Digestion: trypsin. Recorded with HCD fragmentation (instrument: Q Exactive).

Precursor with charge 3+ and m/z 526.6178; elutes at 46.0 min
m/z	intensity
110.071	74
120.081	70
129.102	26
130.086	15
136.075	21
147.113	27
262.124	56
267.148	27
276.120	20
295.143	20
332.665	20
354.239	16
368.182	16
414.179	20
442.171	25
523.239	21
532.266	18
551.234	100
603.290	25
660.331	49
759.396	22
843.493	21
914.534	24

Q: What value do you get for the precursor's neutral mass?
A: 1576.832 Da, obtained as 3 × (m/z − 1.00728).

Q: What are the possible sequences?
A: {"HEFHIANLENILK": 0.99}

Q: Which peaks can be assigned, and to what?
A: y1 at 147.113; y7 at 843.493; y8 at 914.534; b3 at 414.179; b4 at 551.234; b4(2+) at 276.120; b5(2+) at 332.665; b6(2+) at 368.182; b10(2+) at 603.290; y1-H2O at 129.102; y1-NH3 at 130.086; a4 at 523.239; imm. H at 110.071; imm. F at 120.081